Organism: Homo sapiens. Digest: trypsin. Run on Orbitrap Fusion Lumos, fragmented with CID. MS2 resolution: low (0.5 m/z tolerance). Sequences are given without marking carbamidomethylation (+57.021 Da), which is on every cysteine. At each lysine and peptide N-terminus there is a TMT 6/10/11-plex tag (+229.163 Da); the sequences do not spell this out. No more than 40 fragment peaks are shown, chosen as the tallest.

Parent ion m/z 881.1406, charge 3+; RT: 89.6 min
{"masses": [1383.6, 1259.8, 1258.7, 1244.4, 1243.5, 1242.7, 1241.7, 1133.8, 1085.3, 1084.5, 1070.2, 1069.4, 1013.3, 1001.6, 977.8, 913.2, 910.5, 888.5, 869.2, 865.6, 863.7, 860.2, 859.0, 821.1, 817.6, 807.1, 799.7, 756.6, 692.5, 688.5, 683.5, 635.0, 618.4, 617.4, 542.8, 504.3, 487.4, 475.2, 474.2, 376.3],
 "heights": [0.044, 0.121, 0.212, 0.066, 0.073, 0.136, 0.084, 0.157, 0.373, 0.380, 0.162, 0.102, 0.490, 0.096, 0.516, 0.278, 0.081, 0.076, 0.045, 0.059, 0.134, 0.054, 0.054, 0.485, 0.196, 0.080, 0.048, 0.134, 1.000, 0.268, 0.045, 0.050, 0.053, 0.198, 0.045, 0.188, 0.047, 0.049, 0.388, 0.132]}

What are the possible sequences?
1. EDVRPEEIADQELAEALQK, 99%

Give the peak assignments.
y1 376.3; b2 474.2; b2 isotope 475.2; y2-NH3 487.4; y2 504.3; b7++ 542.8; y3 617.4; y3 isotope 618.4; b9++ 635.0; b10-H2O++ 683.5; y4 688.5; b10++ 692.5; b11++ 756.6; y5 817.6; b12++ 821.1; y6 888.5; b14++ 913.2; b15++ 977.8; y7 1001.6; b16++ 1013.3; b17++ 1069.4; b7 or y17++ 1084.5; b18++ 1133.8; y9-NH3 1241.7; y9 1258.7; y9 isotope 1259.8; b10 1383.6

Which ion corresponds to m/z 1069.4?
The peak at m/z 1069.4 is the ion b17++, which here means the first 17 residues (EDVRPEEIADQELAEAL), charge 2+.